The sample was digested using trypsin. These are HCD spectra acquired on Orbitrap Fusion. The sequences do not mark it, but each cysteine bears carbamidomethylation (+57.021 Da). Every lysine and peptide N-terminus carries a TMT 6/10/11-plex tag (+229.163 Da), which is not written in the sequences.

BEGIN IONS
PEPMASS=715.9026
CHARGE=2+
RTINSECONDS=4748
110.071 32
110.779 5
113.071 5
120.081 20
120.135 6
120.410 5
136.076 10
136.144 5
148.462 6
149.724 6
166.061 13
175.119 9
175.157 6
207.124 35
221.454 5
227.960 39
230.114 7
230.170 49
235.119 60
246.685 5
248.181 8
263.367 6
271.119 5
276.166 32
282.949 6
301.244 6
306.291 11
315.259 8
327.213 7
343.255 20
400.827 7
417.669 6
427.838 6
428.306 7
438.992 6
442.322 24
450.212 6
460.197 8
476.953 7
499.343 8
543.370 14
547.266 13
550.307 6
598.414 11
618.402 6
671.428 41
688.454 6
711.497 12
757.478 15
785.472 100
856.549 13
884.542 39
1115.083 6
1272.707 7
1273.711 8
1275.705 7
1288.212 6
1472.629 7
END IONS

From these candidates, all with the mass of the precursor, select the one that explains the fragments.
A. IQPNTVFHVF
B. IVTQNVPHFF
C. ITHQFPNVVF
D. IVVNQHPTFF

Candidate B: IVTQNVPHFF.

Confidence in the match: 0.99
Interpreted peaks:
110.071: H immonium
120.081: F immonium
230.170: intact tag
315.259: a1
343.255: b1
442.322: b2
450.212: y3
543.370: b3
547.266: y4
671.428: b4
757.478: a5
785.472: b5
856.549: a6
884.542: b6